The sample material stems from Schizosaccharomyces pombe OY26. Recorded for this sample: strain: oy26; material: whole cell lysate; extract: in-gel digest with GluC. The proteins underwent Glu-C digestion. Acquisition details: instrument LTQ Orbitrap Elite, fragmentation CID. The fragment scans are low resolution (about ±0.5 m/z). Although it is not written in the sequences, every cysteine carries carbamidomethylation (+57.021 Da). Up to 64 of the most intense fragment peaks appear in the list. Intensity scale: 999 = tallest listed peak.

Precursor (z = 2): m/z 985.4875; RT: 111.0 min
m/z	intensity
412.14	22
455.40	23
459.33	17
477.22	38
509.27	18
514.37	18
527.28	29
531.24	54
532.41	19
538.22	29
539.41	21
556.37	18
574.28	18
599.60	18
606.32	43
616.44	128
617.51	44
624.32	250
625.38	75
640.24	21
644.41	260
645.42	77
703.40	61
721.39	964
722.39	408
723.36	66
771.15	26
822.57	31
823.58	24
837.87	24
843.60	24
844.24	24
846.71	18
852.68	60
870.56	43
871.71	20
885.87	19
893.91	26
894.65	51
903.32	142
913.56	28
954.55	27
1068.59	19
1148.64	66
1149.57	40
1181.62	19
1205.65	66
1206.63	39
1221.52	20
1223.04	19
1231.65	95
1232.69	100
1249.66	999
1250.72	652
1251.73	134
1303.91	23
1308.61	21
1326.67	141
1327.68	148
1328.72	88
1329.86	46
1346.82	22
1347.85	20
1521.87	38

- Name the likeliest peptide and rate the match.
  RIFNIPEDYTPPPYTF
How sure: confident

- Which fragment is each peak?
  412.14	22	y3-H2O+
455.40	23	?
459.33	17	?
477.22	38	?
509.27	18	y4-H2O+
514.37	18	b4-NH3+
527.28	29	y4+
531.24	54	b4+
532.41	19	b4+ 13C
538.22	29	?
539.41	21	?
556.37	18	?
574.28	18	?
599.60	18	?
606.32	43	y5-H2O+
616.44	128	a5+
617.51	44	?
624.32	250	y5+
625.38	75	y5+ 13C
640.24	21	?
644.41	260	b5+
645.42	77	b5+ 13C
703.40	61	y6-H2O+
721.39	964	y6+
722.39	408	y6+ 13C
723.36	66	?
771.15	26	?
822.57	31	y7+
823.58	24	?
837.87	24	?
843.60	24	?
844.24	24	?
846.71	18	?
852.68	60	?
870.56	43	b7+
871.71	20	b7+ 13C
885.87	19	?
893.91	26	?
894.65	51	?
903.32	142	b15++
913.56	28	?
954.55	27	?
1068.59	19	?
1148.64	66	b9+
1149.57	40	b9+ 13C
1181.62	19	?
1205.65	66	?
1206.63	39	?
1221.52	20	?
1223.04	19	?
1231.65	95	b10-H2O+
1232.69	100	b10-NH3+
1249.66	999	b10+
1250.72	652	b10+ 13C
1251.73	134	?
1303.91	23	?
1308.61	21	y11-H2O+
1326.67	141	y11+
1327.68	148	y11+ 13C
1328.72	88	?
1329.86	46	?
1346.82	22	b11+
1347.85	20	b11+ 13C
1521.87	38	?

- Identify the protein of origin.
  Uncharacterized hydrolase C25B8.12c (SPAC25B8.12c, Q9UTA6), residues 288 to 303.